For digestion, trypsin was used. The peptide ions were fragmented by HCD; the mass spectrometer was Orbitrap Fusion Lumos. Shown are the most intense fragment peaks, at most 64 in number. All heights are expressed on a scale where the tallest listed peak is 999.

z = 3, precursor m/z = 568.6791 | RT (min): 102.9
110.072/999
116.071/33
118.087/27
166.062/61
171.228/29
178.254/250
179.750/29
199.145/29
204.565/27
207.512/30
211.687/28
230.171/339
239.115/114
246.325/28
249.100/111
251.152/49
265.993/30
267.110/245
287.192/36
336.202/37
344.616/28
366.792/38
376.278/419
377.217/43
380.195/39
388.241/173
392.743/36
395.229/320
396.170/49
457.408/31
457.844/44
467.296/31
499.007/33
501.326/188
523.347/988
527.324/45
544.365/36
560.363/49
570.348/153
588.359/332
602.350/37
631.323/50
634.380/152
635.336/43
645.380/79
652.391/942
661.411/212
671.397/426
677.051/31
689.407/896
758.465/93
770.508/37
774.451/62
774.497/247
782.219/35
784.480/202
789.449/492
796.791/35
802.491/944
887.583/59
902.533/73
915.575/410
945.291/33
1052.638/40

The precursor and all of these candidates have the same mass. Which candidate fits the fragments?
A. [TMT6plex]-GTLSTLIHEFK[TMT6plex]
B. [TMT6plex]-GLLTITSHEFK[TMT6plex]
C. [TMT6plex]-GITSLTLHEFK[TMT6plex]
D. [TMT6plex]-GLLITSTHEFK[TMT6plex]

Candidate A. Matched fragment ions of the b and y series: 15 for A, 8 for B, 13 for C and 8 for D.

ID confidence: 0.99
Marked peaks: 110.072 (H immonium), 230.171 (tag ion), 239.115 (internal HE-CO), 249.100 (internal HE-H2O), 251.152 (internal IH), 267.110 (internal HE), 287.192 (b1), 376.278 (y1), 380.195 (internal IHE), 388.241 (b2), 395.229 (y4(2+)), 501.326 (b3), 523.347 (y2), 560.363 (a4), 570.348 (b4-H2O), 588.359 (b4), 602.350 (y8(2+)), 634.380 (y3-H2O), 652.391 (y3), 661.411 (a5), 671.397 (b5-H2O), 689.407 (b5), 774.497 (a6), 784.480 (b6-H2O), 789.449 (y4), 802.491 (b6), 887.583 (a7), 902.533 (y5), 915.575 (b7), 1052.638 (b8)